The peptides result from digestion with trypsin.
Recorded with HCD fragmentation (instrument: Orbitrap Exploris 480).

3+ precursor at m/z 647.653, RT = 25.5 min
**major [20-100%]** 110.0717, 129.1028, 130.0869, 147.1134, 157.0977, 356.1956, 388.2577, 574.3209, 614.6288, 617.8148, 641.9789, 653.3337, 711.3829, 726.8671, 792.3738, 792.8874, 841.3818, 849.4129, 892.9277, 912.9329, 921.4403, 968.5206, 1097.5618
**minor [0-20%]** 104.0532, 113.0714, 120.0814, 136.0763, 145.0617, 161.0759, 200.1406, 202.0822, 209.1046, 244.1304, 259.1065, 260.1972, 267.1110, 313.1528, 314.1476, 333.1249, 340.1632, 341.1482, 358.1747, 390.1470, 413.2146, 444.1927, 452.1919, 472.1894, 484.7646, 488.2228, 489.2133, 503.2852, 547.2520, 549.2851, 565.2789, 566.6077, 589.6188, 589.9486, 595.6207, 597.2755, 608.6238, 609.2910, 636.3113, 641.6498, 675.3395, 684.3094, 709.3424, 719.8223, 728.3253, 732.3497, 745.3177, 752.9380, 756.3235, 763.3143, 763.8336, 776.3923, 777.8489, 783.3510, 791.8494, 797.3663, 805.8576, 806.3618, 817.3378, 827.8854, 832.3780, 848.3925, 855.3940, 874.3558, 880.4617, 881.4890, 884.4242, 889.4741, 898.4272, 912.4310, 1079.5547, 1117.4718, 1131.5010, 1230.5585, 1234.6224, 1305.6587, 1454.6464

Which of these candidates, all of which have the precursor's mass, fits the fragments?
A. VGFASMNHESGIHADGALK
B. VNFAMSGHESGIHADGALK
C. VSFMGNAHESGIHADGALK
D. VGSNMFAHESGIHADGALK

Chosen: D (VGSNMFAHESGIHADGALK). Counting the matched b and y ions gives 23 for A, 21 for B, 23 for C and 29 for D.

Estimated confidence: 0.99
Peaks accounted for:
147.1134 y1
260.1972 y2
388.2577 y4
503.2852 y5
574.3209 y6
711.3829 y7
356.1956 y7^2+
881.4890 y9
968.5206 y10
484.7646 y10^2+
1097.5618 y11
549.2851 y11^2+
1234.6224 y12
617.8148 y12^2+
1305.6587 y13
653.3337 y13^2+
726.8671 y14^2+
849.4129 y16^2+
566.6077 y16^3+
892.9277 y17^2+
595.6207 y17^3+
921.4403 y18^2+
614.6288 y18^3+
157.0977 b2
244.1304 b3
358.1747 b4
489.2133 b5
1117.4718 b11
1230.5585 b12
684.3094 b13^2+
805.8576 b16^2+
841.3818 b17^2+
130.0869 y1-NH3
1079.5547 y11-H2O
912.4310 y18-H2O^2+
912.9329 y18-NH3^2+
340.1632 b4-H2O
341.1482 b4-NH3
472.1894 b5-NH3
832.3780 b17-H2O^2+
129.1028 a2
641.6498 parent-H2O^3+
641.9789 parent-NH3^3+
145.0617 int. GS
202.0822 int. SN
209.1046 int. AH
259.1065 int. GSN
267.1110 int. HE
333.1249 int. SNM
390.1470 int. GSNM
104.0532 imm M
110.0717 imm H
120.0814 imm F
806.3618 b16^2+ M+1